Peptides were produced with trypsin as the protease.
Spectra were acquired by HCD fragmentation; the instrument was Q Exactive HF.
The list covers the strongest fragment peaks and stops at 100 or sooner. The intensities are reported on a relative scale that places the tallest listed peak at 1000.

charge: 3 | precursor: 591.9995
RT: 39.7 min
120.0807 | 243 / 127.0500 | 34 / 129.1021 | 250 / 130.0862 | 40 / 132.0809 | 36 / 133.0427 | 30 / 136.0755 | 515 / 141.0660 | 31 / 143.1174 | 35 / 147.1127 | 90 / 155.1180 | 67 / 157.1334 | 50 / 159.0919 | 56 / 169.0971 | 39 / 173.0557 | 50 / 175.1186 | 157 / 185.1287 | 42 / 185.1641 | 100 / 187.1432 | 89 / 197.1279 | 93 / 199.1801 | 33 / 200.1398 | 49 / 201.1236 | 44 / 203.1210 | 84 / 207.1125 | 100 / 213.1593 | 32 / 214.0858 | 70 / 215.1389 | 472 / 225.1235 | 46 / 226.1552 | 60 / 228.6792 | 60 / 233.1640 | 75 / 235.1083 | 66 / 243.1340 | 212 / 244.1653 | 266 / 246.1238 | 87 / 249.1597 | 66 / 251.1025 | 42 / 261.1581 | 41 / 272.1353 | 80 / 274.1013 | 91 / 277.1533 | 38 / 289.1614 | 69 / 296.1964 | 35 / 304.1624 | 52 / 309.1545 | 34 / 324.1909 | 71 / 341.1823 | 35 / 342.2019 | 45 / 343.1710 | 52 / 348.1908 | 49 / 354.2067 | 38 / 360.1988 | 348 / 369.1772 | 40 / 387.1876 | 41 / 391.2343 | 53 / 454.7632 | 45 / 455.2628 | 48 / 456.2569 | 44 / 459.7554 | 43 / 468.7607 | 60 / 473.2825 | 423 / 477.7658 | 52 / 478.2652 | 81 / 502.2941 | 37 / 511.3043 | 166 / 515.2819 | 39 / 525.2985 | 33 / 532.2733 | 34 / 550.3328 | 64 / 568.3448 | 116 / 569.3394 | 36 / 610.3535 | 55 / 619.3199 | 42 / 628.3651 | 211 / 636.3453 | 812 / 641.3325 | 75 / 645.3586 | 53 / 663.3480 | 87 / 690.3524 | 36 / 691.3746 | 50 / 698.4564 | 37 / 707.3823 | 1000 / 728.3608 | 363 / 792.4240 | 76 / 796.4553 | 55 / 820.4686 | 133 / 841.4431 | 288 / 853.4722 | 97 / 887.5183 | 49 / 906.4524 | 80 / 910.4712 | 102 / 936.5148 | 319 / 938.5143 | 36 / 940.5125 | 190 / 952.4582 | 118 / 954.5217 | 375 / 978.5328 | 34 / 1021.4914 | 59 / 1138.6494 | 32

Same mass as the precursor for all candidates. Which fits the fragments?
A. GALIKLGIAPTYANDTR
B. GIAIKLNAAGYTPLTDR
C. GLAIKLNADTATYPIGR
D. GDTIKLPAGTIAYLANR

D, which is GDTIKLPAGTIAYLANR.

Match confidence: 0.99
Assignments:
mz,ion
136.0755,imm(Y)
157.1334,internal IA-CO
169.0971,internal PA
173.0557,b2
175.1186,y1
185.1287,internal IA
187.1432,internal TI-CO
197.1279,internal TI-H2O
207.1125,internal AY-CO
215.1389,internal TI
235.1083,internal AY
249.1597,internal YL-CO
272.1353,y2-NH3
274.1013,b3
277.1533,internal YL
289.1614,y2
343.1710,y3-NH3
348.1908,internal IAY
354.2067,b7-H2O(2+)
360.1988,y3
369.1772,b4-H2O
387.1876,b4
456.2569,y4-NH3
468.7607,b10-H2O(2+)
473.2825,y4
477.7658,b10(2+)
515.2819,b5
610.3535,b6-H2O
619.3199,y5-NH3
628.3651,b6
636.3453,y5
690.3524,y6-NH3
707.3823,y6
796.4553,b8
820.4686,y7
853.4722,b9
936.5148,b10-H2O
954.5217,b10
978.5328,y9
1138.6494,b12